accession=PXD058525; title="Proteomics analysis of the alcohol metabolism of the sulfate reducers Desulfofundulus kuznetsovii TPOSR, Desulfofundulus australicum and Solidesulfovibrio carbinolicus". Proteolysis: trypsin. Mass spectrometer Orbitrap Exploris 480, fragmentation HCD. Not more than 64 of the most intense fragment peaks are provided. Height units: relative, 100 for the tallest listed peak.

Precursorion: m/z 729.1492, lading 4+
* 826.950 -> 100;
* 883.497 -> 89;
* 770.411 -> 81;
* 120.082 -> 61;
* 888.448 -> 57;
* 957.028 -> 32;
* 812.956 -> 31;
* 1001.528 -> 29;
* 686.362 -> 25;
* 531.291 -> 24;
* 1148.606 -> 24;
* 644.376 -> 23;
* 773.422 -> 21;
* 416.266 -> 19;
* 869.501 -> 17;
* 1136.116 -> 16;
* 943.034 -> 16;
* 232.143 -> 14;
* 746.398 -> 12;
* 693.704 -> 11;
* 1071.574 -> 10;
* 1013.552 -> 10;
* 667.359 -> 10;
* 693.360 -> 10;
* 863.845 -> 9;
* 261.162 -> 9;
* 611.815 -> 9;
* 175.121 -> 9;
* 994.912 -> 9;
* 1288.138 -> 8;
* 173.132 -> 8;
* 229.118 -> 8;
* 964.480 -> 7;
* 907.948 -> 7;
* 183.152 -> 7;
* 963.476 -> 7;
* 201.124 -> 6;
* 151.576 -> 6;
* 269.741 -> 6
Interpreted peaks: 175.121 is y1+; 232.143 is y2+; 416.266 is y4+; 531.291 is y5+; 644.376 is y6+; 773.422 is y7+; 1001.528 is y9+; 1148.606 is y10+; 888.448 is b7+; 686.362 is b12++; 770.411 is b14++; 826.950 is b15++; 883.497 is b16++; 957.028 is b17++; 1013.552 is b18++; 201.124 is DL-CO internal; 229.118 is DL internal; 261.162 is LF internal; 120.082 is Imm-F
Proposed sequence: VRDLFEQARGQAPAIIFIDELDALGR
Match confidence: 99%
Modified residues: none | Elemental formula: C130H209N37O39 | Matched intensity: 75% | Backbone bonds with an ion: 13 of 25 | Protein match: ATP-dependent zinc metalloprotease FtsH (ftsH, A0A4P6HJ08) | Precursor neutral mass: 2912.568 Da